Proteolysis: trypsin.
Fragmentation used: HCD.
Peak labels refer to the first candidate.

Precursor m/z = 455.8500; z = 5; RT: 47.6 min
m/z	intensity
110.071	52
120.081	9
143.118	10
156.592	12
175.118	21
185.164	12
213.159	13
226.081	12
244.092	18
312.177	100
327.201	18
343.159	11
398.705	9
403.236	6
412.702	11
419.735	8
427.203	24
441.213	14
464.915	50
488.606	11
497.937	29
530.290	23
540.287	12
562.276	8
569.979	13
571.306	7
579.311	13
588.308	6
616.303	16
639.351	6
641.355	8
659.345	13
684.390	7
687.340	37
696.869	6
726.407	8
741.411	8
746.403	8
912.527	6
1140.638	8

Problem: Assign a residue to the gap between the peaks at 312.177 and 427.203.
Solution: The gap comes to 115.026. The residue that fits is aspartate (D), residue mass 115.027.

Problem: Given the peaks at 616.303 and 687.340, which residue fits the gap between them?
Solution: Taking the difference yields 71.037, in agreement with alanine (A), residue mass 71.037.

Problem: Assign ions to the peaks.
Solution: 175.118 = y1, 312.177 = y2, 156.592 = y2^2, 427.203 = y3, 540.287 = y4, 641.355 = y10^2, 726.407 = y12^2, 616.303 = b6, 687.340 = b7, 412.702 = b8^2, 441.213 = b9^2, 562.276 = b11^2, 696.869 = b13^2, 464.915 = b13^3, 746.403 = b14^2, 497.937 = b14^3, 530.290 = b15^3, 579.311 = b16^3, 588.308 = a6, 659.345 = a7, 110.071 = Imm-H, 120.081 = Imm-F

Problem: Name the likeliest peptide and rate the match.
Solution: ADRTTAAHGLELRVPFLDHR (prob. 90%)

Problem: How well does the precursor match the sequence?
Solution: Calculation gives m/z 455.8469, hence an error of +6.8 ppm.